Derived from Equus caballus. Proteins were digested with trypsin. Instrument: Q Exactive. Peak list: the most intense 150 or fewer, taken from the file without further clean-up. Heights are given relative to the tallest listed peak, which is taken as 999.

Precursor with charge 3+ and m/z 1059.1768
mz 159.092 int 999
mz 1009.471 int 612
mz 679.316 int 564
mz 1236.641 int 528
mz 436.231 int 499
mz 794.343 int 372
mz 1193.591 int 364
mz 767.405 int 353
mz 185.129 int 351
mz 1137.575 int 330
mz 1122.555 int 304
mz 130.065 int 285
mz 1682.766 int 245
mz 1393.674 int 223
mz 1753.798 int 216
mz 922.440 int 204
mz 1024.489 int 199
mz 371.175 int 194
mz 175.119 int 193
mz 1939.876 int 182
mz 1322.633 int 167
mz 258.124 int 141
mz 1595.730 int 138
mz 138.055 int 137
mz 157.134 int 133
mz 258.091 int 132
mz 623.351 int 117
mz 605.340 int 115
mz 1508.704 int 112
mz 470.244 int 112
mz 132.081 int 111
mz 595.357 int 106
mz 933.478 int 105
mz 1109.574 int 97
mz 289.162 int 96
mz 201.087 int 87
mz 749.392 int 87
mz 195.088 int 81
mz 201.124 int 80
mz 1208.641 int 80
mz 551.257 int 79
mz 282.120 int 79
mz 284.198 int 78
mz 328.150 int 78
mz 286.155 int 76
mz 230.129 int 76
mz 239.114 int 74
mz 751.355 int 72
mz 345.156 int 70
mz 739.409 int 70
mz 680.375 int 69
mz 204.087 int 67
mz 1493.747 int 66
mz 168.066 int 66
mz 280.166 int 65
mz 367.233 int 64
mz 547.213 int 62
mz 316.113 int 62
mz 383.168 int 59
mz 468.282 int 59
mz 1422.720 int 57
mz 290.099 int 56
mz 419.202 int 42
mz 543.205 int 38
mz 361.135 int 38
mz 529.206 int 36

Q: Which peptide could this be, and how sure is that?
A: LAVTTHGSPC(cam)LVWASSDAEALSKDQDFNR (99%)

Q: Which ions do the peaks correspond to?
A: 157.134 a2, 159.092 imm(W), 175.119 y1, 185.129 b2, 195.088 HG internal, 201.087 AE internal, 201.124 VT internal, 230.129 WA-CO internal, 239.114 TH internal, 258.091 PC(cam) internal, 258.124 WA internal, 282.120 HGS internal, 284.198 b3, 286.155 VW internal, 289.162 y2, 290.099 SSD internal, 316.113 DAE internal, 345.156 WAS internal, 361.135 ASSD internal, 367.233 b4-H2O, 371.175 PC(cam)L internal, 383.168 THGS internal, 419.202 y3-NH3, 436.231 y3, 468.282 b5-H2O, 470.244 PC(cam)LV internal, 551.257 y4, 595.357 a6, 605.340 b6-H2O, 623.351 b6, 679.316 y5, 680.375 b7, 739.409 a8, 749.392 b8-H2O, 767.405 b8, 794.343 y6, 922.440 y7, 1009.471 y8, 1024.489 b10, 1109.574 a11, 1122.555 y9, 1137.575 b11, 1193.591 y10, 1208.641 a12, 1236.641 b12, 1322.633 y11, 1393.674 y12, 1422.720 b13, 1493.747 b14, 1508.704 y13, 1595.730 y14, 1682.766 y15, 1753.798 y16, 1939.876 y17